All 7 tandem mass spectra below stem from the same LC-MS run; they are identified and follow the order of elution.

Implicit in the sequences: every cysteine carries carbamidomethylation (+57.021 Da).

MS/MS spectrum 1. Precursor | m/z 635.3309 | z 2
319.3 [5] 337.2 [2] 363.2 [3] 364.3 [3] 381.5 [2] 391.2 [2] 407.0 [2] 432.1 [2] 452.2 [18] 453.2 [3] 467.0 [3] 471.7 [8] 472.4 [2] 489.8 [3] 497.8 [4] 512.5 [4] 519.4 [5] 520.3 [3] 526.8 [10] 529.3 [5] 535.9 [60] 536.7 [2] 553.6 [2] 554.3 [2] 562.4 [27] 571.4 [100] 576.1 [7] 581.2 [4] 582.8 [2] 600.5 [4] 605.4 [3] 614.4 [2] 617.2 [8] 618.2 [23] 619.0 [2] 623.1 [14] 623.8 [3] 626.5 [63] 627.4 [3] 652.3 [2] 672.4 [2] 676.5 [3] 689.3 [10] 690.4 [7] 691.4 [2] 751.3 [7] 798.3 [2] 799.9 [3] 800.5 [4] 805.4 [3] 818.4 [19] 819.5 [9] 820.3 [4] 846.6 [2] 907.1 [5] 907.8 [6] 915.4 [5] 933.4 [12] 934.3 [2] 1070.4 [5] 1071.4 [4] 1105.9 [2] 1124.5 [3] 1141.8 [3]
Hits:
#1 KAHDEAVRSEK (prob. 0.99)
Mods: none | Elemental formula: C52H88N18O19 | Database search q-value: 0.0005 | From protein: Pescadillo homolog (PES1, O00541)
Assignments:
- 363.2: y3
- 519.4: y4
- 618.2: y5
- 689.3: y6
- 818.4: y7
- 933.4: y8
- 1070.4: y9
- 535.9: y9^2
- 571.4: y10^2
- 337.2: b3
- 452.2: b4
- 581.2: b5
- 652.3: b6
- 751.3: b7
- 915.4: y8-18
- 526.8: y9-18^2
- 1124.5: y10-17
- 562.4: b10^2 or y10-18^2
- 626.5: precursor-18^2
- 453.2: b4 iso1
- 819.5: y7 iso1
- 934.3: y8 iso1
- 1071.4: y9 iso1

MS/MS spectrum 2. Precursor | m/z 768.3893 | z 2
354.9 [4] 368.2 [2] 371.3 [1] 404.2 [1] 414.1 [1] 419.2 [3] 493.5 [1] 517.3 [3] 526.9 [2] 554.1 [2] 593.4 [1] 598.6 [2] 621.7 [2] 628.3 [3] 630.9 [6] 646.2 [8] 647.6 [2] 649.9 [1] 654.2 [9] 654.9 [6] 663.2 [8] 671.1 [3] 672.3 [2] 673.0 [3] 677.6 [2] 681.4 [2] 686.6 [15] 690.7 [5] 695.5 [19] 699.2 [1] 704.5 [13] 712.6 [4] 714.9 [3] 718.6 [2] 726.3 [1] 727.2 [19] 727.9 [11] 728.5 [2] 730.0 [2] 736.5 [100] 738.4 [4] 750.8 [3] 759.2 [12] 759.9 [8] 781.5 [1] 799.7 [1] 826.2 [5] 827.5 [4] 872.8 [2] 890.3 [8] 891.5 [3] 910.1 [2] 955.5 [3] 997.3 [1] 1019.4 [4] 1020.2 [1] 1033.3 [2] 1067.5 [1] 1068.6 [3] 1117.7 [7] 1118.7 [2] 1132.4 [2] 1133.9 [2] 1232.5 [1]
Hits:
#1 RM[+15.9949]DKVEDELKEK (prob. 0.99)
Mods: oxidation on M2 | Elemental formula: C63H110N18O24S | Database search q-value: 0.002 | From protein: Structural maintenance of chromosomes protein 1A (SMC1A, Q14683)
Assignments:
- 517.3: y4
- 1117.7: y9
- 419.2: b3
- 1019.4: b8
- 1132.4: b9
- 695.5: b11^2
- 759.2: precursor-18^2
- 1020.2: b8 iso1
- 1118.7: y9 iso1

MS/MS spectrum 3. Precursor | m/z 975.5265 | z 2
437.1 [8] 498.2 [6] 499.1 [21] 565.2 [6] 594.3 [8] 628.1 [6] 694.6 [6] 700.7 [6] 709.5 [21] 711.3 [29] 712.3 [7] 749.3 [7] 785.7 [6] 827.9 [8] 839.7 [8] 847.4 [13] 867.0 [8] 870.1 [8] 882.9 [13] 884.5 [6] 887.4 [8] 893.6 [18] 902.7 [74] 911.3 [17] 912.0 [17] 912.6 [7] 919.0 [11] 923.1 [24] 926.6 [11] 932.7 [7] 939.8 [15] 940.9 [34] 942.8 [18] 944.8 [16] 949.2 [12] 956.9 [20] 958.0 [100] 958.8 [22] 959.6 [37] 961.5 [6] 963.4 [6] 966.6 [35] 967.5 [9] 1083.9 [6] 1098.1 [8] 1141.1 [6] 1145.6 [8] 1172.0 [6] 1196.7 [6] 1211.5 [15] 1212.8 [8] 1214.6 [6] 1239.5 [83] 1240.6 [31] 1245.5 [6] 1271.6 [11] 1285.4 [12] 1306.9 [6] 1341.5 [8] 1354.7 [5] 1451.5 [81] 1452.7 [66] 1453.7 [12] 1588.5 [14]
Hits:
#1 TGSSSLPGRPSVIPDHSKK (prob. 0.90)
Mods: none | Elemental formula: C83H140N26O28 | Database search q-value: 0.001 | From protein: Ubiquitin carboxyl-terminal hydrolase 36 (USP36, Q9P275)
Assignments:
- 499.1: y4
- 711.3: y6
- 709.5: y13^2
- 1239.5: b13
- 1451.5: b15
- 1588.5: b16
- 902.7: b18^2
- 1245.5: y11-18
- 887.4: y17-18^2
- 1211.5: a13
- 966.6: precursor-18^2
- 712.3: y6 iso1
- 1240.6: b13 iso1
- 1452.7: b15 iso1

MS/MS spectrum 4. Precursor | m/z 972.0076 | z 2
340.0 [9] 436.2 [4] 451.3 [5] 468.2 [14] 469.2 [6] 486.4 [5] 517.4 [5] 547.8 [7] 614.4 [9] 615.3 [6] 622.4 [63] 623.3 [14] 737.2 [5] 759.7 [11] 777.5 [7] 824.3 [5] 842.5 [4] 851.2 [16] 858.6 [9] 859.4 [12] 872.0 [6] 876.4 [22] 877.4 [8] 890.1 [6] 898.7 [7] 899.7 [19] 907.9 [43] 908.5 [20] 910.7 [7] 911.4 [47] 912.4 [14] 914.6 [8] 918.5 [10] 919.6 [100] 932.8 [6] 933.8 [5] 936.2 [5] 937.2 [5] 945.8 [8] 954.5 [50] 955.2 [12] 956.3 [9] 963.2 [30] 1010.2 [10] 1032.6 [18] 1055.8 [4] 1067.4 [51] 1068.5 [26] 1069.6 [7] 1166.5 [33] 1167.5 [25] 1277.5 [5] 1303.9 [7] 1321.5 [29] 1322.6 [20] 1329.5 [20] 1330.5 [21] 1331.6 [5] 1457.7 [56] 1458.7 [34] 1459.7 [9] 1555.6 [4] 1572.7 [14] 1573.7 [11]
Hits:
#1 KNKDKYVGVSSDSVGGFR (prob. 0.99)
Mods: none | Elemental formula: C84H135N25O28 | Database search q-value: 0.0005 | From protein: Clathrin interactor 1 (CLINT1, Q14677)
Assignments:
- 436.2: y4
- 622.4: y6
- 737.2: y7
- 824.3: y8
- 911.4: y9
- 1067.4: y11
- 1166.5: y12
- 1329.5: y13
- 1457.7: y14
- 1572.7: y15
- 907.9: y17^2
- 614.4: b5
- 876.4: b7
- 1032.6: b9
- 1321.5: b12
- 1555.6: y15-17
- 468.2: b4-18
- 859.4: b7-17
- 963.2: precursor-18^2
- 623.3: y6 iso1
- 877.4: b7 iso1
- 912.4: y9 iso1
- 1068.5: y11 iso1
- 1167.5: y12 iso1
- 1322.6: b12 iso1
- 1458.7: y14 iso1
- 1573.7: y15 iso1

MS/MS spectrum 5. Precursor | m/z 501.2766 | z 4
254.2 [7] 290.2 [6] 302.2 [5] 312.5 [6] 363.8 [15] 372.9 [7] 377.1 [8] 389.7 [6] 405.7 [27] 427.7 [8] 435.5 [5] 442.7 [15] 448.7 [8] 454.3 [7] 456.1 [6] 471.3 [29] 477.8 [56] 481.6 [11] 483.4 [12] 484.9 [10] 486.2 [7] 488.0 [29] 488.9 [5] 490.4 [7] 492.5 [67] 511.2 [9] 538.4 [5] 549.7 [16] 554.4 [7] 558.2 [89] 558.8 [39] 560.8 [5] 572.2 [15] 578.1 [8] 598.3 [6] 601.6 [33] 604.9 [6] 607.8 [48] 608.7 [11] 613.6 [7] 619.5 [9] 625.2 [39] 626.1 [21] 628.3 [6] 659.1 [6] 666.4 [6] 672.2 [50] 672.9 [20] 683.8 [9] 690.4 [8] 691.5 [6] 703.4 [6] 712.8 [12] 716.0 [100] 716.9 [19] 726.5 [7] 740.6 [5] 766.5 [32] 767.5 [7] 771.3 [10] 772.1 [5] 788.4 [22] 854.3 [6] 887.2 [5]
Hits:
#1 KAASITSEVFNKFFKER (prob. 0.99)
Mods: none | Elemental formula: C92H144N24O26 | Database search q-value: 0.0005 | From protein: FACT complex subunit SPT16 (SUPT16H, Q9Y5B9)
Assignments:
- 726.5: y5
- 363.8: y5^2
- 484.9: y7^2
- 558.2: y8^2
- 607.8: y9^2
- 405.7: y9^3
- 672.2: y10^2
- 716.0: y11^2
- 477.8: y11^3
- 766.5: y12^2
- 601.6: y15^3
- 471.3: b5
- 572.2: b6
- 788.4: b8
- 712.8: b13^2
- 254.2: b3-17
- 454.3: b5-17
- 554.4: b6-18

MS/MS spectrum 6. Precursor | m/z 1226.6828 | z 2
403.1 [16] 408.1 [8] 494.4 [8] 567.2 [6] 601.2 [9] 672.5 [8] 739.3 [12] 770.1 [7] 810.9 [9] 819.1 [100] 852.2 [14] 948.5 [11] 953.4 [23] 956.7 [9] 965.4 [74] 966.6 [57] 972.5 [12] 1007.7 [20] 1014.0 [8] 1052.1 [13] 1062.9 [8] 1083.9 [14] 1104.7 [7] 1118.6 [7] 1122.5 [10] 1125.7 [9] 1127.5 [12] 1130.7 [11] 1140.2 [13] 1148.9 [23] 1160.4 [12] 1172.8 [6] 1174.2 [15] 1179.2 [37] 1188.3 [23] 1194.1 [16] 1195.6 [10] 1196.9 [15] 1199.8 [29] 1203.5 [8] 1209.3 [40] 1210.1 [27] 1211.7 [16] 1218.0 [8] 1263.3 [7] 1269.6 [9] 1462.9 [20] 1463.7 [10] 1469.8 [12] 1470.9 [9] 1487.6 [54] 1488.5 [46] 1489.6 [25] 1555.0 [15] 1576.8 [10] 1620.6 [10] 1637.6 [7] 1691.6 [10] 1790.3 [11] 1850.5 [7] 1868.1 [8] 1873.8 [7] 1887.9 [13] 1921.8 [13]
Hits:
#1 AQSLLSTDREASIDILHSIVKR (prob. 0.90)
Mods: none | Elemental formula: C105H182N32O35 | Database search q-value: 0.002 | From protein: 26S proteasome non-ATPase regulatory subunit 11 (PSMD11, O00231)
Assignments:
- 739.3: y6
- 852.2: y7
- 965.4: y8
- 819.1: y14^2
- 972.5: b9
- 1487.6: b14
- 948.5: y8-17
- 1463.7: y13-17
- 1921.8: y17-18
- 1488.5: b14 iso1

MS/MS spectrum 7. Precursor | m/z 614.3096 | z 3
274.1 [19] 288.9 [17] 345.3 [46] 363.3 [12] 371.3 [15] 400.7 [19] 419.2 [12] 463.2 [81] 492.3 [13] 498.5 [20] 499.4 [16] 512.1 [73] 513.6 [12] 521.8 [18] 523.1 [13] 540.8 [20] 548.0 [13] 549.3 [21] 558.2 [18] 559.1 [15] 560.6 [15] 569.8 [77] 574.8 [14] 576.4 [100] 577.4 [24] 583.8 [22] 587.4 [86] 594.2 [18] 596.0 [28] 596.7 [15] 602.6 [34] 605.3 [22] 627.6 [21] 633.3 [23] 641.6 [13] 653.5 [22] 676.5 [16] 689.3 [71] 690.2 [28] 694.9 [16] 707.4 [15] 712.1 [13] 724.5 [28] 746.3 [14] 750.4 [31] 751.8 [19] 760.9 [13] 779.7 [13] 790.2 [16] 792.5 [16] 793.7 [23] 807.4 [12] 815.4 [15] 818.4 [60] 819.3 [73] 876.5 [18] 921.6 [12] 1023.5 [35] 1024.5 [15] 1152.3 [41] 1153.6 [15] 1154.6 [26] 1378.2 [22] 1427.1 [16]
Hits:
#1 VRDFWDGFEIICKR (prob. 0.99)
Mods: only the fixed ones | Elemental formula: C84H125N23O22S | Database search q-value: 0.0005 | From protein: Lysine-specific demethylase 3B (KDM3B, Q7LBC6)
Assignments:
- 463.2: y3
- 576.4: y4
- 288.9: y4^2
- 689.3: y5
- 345.3: y5^2
- 818.4: y6
- 793.7: y12^2
- 371.3: b3
- 819.3: b6
- 876.5: b7
- 1023.5: b8
- 1152.3: b9
- 633.3: b10^2
- 558.2: y4-18
- 760.9: b12-18^2
- 512.1: y8^2 or b8^2
- 577.4: y4 iso1
- 690.2: y5 iso1
- 1024.5: b8 iso1

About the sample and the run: The biological material was derived from Homo sapiens. The sample: material: cultured cells; health: colorectal cancer; mixed cell lines: SW480 (non-metastatic) and SW620 (metastatic). The proteins had been digested by trypsin. Acquisition was done on LTQ Orbitrap Velos. Expect fragment mass errors of up to 0.5 m/z.